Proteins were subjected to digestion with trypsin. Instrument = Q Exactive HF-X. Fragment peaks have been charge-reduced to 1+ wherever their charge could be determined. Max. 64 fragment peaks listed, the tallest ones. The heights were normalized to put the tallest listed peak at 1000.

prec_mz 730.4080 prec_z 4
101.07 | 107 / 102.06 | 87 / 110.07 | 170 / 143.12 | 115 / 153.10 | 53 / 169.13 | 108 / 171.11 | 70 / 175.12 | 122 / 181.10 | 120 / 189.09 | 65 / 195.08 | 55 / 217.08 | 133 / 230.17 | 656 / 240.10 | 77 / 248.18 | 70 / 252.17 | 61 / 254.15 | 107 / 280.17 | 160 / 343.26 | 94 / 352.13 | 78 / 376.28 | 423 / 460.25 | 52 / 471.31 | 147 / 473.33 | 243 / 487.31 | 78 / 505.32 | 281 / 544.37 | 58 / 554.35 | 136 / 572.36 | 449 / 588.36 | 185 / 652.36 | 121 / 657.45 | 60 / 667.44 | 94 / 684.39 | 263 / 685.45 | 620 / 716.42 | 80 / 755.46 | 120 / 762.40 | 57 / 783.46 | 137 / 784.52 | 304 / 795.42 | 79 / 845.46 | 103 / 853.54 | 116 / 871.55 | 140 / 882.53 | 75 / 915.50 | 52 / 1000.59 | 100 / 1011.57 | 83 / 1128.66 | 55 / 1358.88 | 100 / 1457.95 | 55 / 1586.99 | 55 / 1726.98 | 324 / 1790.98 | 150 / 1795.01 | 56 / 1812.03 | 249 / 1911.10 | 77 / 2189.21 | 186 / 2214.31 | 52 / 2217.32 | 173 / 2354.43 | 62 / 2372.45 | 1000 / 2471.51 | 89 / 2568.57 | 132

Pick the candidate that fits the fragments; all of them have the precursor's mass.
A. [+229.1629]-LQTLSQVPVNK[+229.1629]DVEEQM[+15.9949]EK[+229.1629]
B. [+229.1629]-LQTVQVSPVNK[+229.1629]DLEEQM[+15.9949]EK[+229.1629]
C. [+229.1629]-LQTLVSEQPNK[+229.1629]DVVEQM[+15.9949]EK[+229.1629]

C

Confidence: secure
Explained peaks: {"y1": 376.28, "y2": 505.32, "y3": 652.36, "y11": 1790.98, "b1": 343.26, "b2": 471.31, "b3": 572.36, "b4": 685.45, "b5": 784.52, "b6": 871.55, "b7": 1000.59, "b8": 1128.66, "b12": 1812.03, "b13": 1911.10, "y2-H2O": 487.31, "y3-CH4SO": 588.36, "y4-CH4SO": 716.42, "y4-H2O": 762.40, "y5-CH4SO": 845.46, "y11-CH4SO": 1726.98, "b3-H2O": 554.35, "b4-H2O": 667.44, "b6-H2O": 853.54, "b12-NH3": 1795.01, "a3": 544.37, "a4": 657.45, "internal-PNK[+229.1629]D": 684.39, "internal-PNK[+229.1629]DV": 783.46, "internal-PNK[+229.1629]DVV": 882.53, "immonium Q": 101.07, "immonium E": 102.06, "whole tag": 230.17}